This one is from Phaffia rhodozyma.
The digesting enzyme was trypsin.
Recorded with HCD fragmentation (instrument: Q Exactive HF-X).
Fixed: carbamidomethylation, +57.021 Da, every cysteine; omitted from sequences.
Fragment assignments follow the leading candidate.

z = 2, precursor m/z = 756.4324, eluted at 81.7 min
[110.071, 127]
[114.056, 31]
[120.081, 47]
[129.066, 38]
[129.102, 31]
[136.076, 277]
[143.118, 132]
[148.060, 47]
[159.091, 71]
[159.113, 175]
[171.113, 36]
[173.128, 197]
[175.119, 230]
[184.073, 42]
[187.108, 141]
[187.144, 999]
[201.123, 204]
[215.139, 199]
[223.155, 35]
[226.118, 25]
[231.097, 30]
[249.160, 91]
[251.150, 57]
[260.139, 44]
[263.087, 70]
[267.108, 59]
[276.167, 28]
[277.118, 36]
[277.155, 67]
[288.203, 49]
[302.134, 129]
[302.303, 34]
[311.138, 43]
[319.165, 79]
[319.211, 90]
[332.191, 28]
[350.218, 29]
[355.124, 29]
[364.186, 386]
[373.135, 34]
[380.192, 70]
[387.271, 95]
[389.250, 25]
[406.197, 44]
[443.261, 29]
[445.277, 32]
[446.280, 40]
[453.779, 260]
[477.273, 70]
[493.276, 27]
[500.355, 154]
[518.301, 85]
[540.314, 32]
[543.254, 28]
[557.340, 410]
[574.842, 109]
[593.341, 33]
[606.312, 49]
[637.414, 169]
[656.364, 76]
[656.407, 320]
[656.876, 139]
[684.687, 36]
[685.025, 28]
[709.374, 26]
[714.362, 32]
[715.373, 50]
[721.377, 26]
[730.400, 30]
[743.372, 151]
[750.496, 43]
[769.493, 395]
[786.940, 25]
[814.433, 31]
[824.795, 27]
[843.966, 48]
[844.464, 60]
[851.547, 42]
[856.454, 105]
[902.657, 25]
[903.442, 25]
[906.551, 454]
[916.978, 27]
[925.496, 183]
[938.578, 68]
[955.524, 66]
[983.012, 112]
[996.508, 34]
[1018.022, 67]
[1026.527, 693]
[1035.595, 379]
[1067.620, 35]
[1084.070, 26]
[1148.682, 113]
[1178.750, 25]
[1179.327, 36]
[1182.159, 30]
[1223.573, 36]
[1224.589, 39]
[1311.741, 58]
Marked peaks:
  187.144 internal IT-CO
  906.551 y8+
  557.340 y5+
  769.493 y7+
  364.186 b3+
  1035.595 y9+
  656.407 y6+
  136.076 imm Y
  453.779 y8++
  175.119 y1+
  201.123 b2+
  215.139 internal IT
  173.128 a2+
  743.372 b6+
  110.071 imm H
  1148.682 y10+
  574.842 y10++
  856.454 b7+
  249.160 internal IY-CO
  518.301 y9++
  477.273 b4+
  380.192 internal IEH
  277.155 internal IY
  955.524 b8+
  267.108 internal EH
  1311.741 y11+
  251.150 internal HI
  715.373 a6+
  606.312 b5+
  406.197 internal YIE
  223.155 internal HI-CO
  540.314 y5-NH3+
  443.261 y4-NH3+
  350.218 internal HIV
  276.167 y2+
  543.254 internal YIEH
  493.276 internal IEHI
  389.250 y3+
Sequence: SIYIEHIVPAITR
Reliability: almost certain
Alternatives: n/a
Chemical formula: C70H114N18O19
Monoisotopic mass: 1510.8508 Da
Backbone bonds with an ion: 10 of 12
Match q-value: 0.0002
Protein match: Chorismate mutase (A0A0F7SJZ4)
Location: 142-154
Taxon: Phaffia rhodozyma
Stretches of unproven order: S1-I2, P9-A10